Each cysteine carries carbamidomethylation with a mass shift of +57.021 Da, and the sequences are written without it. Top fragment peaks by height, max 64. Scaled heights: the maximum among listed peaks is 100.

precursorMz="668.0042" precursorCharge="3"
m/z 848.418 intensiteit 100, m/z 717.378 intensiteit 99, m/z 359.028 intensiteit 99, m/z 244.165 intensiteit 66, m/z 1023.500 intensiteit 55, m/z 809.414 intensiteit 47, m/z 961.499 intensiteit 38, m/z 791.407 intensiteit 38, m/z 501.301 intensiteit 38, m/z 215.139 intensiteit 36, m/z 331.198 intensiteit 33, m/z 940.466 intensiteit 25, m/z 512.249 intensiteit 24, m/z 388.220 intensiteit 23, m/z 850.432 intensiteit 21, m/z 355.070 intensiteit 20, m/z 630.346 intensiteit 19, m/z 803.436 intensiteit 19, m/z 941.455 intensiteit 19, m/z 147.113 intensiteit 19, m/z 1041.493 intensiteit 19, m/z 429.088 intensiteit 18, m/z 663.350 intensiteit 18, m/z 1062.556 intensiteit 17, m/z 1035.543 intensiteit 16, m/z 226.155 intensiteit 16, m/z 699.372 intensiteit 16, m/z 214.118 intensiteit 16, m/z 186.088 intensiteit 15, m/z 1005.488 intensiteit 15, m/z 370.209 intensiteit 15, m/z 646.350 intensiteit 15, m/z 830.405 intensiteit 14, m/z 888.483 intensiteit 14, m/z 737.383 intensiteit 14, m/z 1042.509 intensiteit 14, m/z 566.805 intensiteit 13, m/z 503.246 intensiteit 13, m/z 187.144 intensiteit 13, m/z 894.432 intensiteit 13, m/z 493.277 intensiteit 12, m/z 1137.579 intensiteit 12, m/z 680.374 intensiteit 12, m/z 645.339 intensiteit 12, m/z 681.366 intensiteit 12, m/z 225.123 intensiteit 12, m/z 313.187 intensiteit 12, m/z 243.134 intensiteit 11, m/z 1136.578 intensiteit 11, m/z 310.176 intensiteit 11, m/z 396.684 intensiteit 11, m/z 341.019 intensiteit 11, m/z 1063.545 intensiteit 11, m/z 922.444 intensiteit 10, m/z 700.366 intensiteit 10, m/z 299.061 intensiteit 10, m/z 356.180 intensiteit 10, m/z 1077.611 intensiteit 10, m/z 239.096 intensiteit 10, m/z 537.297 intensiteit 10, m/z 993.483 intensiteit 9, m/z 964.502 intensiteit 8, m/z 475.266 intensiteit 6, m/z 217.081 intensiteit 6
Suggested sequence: ELLHSTQMTLMSEIGSPK [99%]
Chemical formula: C85H144N22O29S2
Monoisotopic mass: 2000.9911 Da
Bond coverage: 14 of 17
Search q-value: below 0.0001
Order not shown by the fragments: E1-L2, L3-H4, S5-T6
Peak labels: 147.113 = y1, 244.165 = y2, 331.198 = y3, 388.220 = y4, 501.301 = y5, 630.346 = y6, 717.378 = y7, 848.418 = y8, 961.499 = y9, 1062.556 = y10, 243.134 = b2, 493.277 = b4, 681.366 = b6, 809.414 = b7, 940.466 = b8, 1041.493 = b9, 226.155 = y2-H2O, 313.187 = y3-H2O, 370.209 = y4-H2O, 699.372 = y7-H2O, 830.405 = y8-H2O, 225.123 = b2-H2O, 475.266 = b4-H2O, 663.350 = b6-H2O, 791.407 = b7-H2O, 922.444 = b8-H2O, 1023.500 = b9-H2O, 512.249 = b9-H2O++, 1136.578 = b10-H2O, 215.139 = a2, 217.081 = internal-SE, 1137.579 = b10-H2O isotope

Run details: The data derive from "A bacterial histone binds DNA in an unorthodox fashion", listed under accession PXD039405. Recorded for this sample: organism: Bdellovibrio bacteriovorus; material: cells; extract: whole cell extract; method: Q Exactive, HCD, 120 min gradient. Enzyme used for proteolysis: trypsin. Fragmentation by HCD.